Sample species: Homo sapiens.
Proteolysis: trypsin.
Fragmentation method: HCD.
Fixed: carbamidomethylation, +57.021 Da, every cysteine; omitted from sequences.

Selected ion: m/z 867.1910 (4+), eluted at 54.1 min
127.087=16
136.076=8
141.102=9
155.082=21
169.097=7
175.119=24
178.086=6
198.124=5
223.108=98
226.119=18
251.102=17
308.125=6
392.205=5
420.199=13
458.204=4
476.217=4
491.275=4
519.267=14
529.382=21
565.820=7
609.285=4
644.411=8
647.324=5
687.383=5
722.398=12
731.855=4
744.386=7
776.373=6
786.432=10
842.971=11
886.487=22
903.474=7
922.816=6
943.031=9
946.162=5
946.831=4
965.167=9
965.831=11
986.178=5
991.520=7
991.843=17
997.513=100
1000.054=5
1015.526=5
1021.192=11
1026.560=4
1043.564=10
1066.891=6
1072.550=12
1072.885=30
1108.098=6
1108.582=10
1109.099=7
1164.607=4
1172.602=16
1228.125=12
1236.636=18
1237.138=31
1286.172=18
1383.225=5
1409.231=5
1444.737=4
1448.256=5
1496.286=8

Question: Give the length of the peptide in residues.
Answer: Length: 32 residues.

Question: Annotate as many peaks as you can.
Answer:
  175.119 y(1)
  529.382 y(4)
  644.411 y(5)
  565.820 y(9)++
  722.398 y(12)++
  786.432 y(13)++
  842.971 y(14)++
  886.487 y(15)++
  943.031 y(16)++
  1000.054 y(17)++
  1043.564 y(18)++
  1108.098 y(19)++
  1172.602 y(20)++
  1236.636 y(21)++
  1286.172 y(22)++
  903.474 y(23)+++
  1383.225 y(24)++
  946.162 y(25)+++
  965.167 y(26)+++
  997.513 y(27)+++
  1021.192 y(28)+++
  1072.550 y(30)+++
  251.102 b(2)
  308.125 b(3)
  476.217 b(5)
  1026.560 y(8)-NH3
  1228.125 y(21)-NH3++
  458.204 b(5)-H2O
  223.108 a(2)
  127.087 int. GP-CO
  141.102 int. PA-CO
  155.082 int. GP
  169.097 int. PA
  226.119 int. GPA
  420.199 int. PGAGH
  519.267 int. PGAGHV
  136.076 immonium Y
  1072.885 y(30)+++ isotope
  1237.138 y(21)++ isotope

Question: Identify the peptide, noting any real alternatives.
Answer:
- SYGPAPGAGHVQEESNLSLQALESRQDDILKR (almost certain, 99%)

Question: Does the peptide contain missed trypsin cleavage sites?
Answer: 2 found, after R25 and K31.

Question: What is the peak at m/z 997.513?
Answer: Ion: y(27)+++. m/z: 997.513. Corresponds to the last 27 residues (PGAGHVQEESNLSLQALESRQDDILKR), charge 3+.